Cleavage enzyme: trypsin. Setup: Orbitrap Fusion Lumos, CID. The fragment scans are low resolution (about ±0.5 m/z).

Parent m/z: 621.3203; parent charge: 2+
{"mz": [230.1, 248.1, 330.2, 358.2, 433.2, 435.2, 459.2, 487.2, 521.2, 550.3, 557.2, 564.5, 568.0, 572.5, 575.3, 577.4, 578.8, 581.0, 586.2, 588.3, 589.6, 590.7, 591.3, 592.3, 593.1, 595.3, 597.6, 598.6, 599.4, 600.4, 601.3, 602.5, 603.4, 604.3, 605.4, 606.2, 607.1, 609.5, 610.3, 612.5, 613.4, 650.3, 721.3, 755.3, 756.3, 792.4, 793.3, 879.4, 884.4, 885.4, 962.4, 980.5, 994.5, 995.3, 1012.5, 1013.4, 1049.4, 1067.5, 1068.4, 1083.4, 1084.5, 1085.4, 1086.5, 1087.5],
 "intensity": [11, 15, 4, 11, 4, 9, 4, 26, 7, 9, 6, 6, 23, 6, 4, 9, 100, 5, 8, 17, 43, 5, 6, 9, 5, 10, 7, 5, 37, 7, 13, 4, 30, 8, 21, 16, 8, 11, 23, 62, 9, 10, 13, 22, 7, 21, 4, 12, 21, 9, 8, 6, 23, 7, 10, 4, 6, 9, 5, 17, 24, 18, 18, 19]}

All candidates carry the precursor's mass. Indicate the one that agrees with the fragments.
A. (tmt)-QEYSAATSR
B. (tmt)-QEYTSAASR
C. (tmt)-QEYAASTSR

Answer: C
Looking at matched b and y ions, we get 9 for A, 8 for B and 12 for C.

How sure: almost certain
Annotated peaks:
m/z 521.2: y5
m/z 592.3: y6
m/z 755.3: y7
m/z 884.4: y8
m/z 358.2: b1
m/z 487.2: b2
m/z 650.3: b3
m/z 721.3: b4
m/z 792.4: b5
m/z 879.4: b6
m/z 980.5: b7
m/z 1067.5: b8
m/z 433.2: y4-NH3
m/z 575.3: y6-NH3
m/z 962.4: b7-H2O
m/z 1049.4: b8-H2O
m/z 330.2: a1
m/z 459.2: a2
m/z 612.5: p-H2O(2+)
m/z 593.1: y6 iso1
m/z 756.3: y7 iso1
m/z 793.3: b5 iso1
m/z 885.4: y8 iso1
m/z 1068.4: b8 iso1